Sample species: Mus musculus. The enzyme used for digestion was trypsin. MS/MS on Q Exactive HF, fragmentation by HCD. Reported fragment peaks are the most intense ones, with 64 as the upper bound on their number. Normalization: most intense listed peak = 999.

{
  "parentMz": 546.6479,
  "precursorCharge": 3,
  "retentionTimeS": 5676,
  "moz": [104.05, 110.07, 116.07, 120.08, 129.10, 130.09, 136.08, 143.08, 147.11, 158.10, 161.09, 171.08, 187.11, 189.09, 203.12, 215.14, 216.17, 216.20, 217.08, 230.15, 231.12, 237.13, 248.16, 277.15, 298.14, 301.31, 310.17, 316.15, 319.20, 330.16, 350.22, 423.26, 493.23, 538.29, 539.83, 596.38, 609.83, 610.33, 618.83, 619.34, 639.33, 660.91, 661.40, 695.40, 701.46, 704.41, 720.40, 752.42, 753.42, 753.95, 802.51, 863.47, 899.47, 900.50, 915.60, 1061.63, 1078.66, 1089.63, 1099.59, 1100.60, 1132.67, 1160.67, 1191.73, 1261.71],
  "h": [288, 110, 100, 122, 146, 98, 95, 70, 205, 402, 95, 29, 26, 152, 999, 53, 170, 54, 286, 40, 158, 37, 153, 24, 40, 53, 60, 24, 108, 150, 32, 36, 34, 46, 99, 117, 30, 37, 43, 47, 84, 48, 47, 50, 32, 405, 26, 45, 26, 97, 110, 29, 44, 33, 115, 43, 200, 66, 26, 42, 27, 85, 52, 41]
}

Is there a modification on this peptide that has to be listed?
No reportable modification.

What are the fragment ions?
Imm-M (104.05); y2-NH3^2 (116.07); y1-H2O (129.10); y1-NH3 (130.09); Imm-Y (136.08); y1 (147.11); internal-VS (187.11); internal-SE-CO (189.09); a2 (203.12); internal-LT (215.14); internal-SE (217.08); y2-H2O (230.15); b2 (231.12); y2 (248.16); internal-IY (277.15); internal-VSE-H2O (298.14); internal-VSE (316.15); y3 (319.20); internal-SEI (330.16); internal-SEIY (493.23); b9-H2O^2 (538.29); y9^2 (539.83); y10^2 (596.38); y12-H2O^2 (695.40); y6 (701.46); y12^2 (704.41); y13^2 (753.95); y7 (802.51); y8 (915.60); y9-NH3 (1061.63); y9 (1078.66)

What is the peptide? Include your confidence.
1) MVSEIYLTRLLATK, 0.99

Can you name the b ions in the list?
b2.